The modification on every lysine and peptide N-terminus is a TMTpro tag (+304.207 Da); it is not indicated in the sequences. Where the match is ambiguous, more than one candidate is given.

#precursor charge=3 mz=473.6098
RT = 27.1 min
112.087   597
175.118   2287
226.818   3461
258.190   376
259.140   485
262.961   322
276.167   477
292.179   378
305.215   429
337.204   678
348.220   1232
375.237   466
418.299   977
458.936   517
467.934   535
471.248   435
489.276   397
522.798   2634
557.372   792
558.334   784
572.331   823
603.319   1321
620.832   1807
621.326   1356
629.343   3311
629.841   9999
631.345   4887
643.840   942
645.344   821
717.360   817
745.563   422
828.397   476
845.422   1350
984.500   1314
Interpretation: IRQNGGNVTR, probability 0.99
Formula: C52[13C]7H104N20[15N]2O18
Precursor error: +0.1 ppm
Intensity explained: 34%
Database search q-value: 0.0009
Explained peaks:
522.80: b7^2+
175.12: y1
845.42: y8
603.32: y6
984.50: y9-NH3
418.30: b1
572.33: b8^2+
717.36: y7
557.37: b2-NH3
112.09: Imm-R-NH3
467.93: parent-NH3^3+
259.14: y2-NH3
276.17: y2
828.40: y8-NH3
375.24: y3
305.22: whole tag
489.28: y4

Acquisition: The protein sample was treated with trypsin for digestion. The peptides were measured on Orbitrap Fusion Lumos.